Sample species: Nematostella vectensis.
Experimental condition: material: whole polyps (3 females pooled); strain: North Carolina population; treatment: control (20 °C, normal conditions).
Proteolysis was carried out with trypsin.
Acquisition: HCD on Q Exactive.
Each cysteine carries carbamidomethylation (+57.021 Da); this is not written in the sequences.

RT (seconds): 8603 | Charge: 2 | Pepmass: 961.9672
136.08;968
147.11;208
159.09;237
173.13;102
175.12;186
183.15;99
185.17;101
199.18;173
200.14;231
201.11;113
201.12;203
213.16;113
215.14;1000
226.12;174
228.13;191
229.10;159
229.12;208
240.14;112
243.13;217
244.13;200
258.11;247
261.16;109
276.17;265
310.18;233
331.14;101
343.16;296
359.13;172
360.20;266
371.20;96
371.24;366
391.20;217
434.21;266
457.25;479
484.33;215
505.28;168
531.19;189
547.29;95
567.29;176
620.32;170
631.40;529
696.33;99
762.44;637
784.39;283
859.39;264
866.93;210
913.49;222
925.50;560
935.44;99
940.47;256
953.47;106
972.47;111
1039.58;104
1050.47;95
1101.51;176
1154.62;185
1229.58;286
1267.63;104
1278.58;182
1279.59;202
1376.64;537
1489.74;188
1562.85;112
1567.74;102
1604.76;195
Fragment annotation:
m/z 136.08: imm(Y)
m/z 1376.64: y10
m/z 1229.58: y9
m/z 434.21: b3
m/z 859.39: y6
m/z 310.18: y2
m/z 866.93: y13 2+
m/z 147.11: y1
m/z 1604.76: y12
m/z 1489.74: y11
m/z 1101.51: y8
m/z 567.29: y4
m/z 972.47: y7
m/z 696.33: y5
m/z 371.20: int QEI
m/z 547.29: b4
Hits:
1. [Carbamyl]-FKDIFQEIYEQEYK | high
Modifications: carbamylation on the N-terminus
Chemical formula: C90H127N19O28
Calculated monoisotopic mass: 1921.9098 Da
Error: +5.2 ppm
Matched intensity: 27%
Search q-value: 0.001
Source protein: Isocitrate dehydrogenase [NADP] (NEMVEDRAFT_v1g185113, A7S378)
Residues whose order the peaks leave open: Q11-E12